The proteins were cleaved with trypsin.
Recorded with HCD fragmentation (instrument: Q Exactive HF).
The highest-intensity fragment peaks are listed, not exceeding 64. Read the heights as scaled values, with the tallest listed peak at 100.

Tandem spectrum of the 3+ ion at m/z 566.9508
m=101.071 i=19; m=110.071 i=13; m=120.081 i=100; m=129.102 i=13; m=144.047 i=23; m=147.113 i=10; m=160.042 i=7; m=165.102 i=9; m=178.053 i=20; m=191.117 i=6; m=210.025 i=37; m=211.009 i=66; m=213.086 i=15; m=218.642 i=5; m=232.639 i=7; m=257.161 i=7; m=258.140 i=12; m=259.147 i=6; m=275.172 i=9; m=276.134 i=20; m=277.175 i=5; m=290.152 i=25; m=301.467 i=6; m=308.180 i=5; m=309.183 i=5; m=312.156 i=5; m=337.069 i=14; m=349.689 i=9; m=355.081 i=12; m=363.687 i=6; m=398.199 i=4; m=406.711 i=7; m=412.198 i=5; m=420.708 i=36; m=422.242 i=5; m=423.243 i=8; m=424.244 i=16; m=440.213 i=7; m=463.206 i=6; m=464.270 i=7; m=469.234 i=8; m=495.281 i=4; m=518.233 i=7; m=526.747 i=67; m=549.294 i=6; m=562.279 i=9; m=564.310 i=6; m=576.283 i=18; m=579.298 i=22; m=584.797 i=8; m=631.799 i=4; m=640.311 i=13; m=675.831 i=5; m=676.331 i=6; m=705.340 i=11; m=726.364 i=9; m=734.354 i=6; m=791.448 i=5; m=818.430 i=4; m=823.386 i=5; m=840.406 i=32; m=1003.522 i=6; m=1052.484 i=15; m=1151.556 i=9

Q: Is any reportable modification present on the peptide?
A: No, nothing to report.

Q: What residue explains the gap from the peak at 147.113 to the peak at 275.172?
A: Here the gap is 128.059, a match for glutamine (Q) with its residue mass of 128.059.

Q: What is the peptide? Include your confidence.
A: STHHVTAFLDDLSQK
Chance of being right: 99%
Alternatives: none found

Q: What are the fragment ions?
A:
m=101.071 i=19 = imm(Q); m=110.071 i=13 = imm(H); m=120.081 i=100 = imm(F); m=129.102 i=13 = y1-H2O; m=144.047 i=23 = ?; m=147.113 i=10 = y1; m=160.042 i=7 = ?; m=165.102 i=9 = ?; m=178.053 i=20 = ?; m=191.117 i=6 = ?; m=210.025 i=37 = ?; m=211.009 i=66 = ?; m=213.086 i=15 = ?; m=218.642 i=5 = ?; m=232.639 i=7 = ?; m=257.161 i=7 = y2-H2O; m=258.140 i=12 = ?; m=259.147 i=6 = ?; m=275.172 i=9 = y2; m=276.134 i=20 = ?; m=277.175 i=5 = ?; m=290.152 i=25 = ?; m=301.467 i=6 = ?; m=308.180 i=5 = ?; m=309.183 i=5 = ?; m=312.156 i=5 = ?; m=337.069 i=14 = ?; m=349.689 i=9 = ?; m=355.081 i=12 = ?; m=363.687 i=6 = ?; m=398.199 i=4 = ?; m=406.711 i=7 = ?; m=412.198 i=5 = ?; m=420.708 i=36 = ?; m=422.242 i=5 = ?; m=423.243 i=8 = ?; m=424.244 i=16 = ?; m=440.213 i=7 = ?; m=463.206 i=6 = b4; m=464.270 i=7 = ?; m=469.234 i=8 = ?; m=495.281 i=4 = ?; m=518.233 i=7 = ?; m=526.747 i=67 = ?; m=549.294 i=6 = ?; m=562.279 i=9 = b5; m=564.310 i=6 = ?; m=576.283 i=18 = ?; m=579.298 i=22 = ?; m=584.797 i=8 = ?; m=631.799 i=4 = ?; m=640.311 i=13 = ?; m=675.831 i=5 = ?; m=676.331 i=6 = ?; m=705.340 i=11 = y6; m=726.364 i=9 = ?; m=734.354 i=6 = b7; m=791.448 i=5 = ?; m=818.430 i=4 = y7; m=823.386 i=5 = ?; m=840.406 i=32 = ?; m=1003.522 i=6 = ?; m=1052.484 i=15 = ?; m=1151.556 i=9 = ?

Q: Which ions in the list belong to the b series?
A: b4, b5 and b7.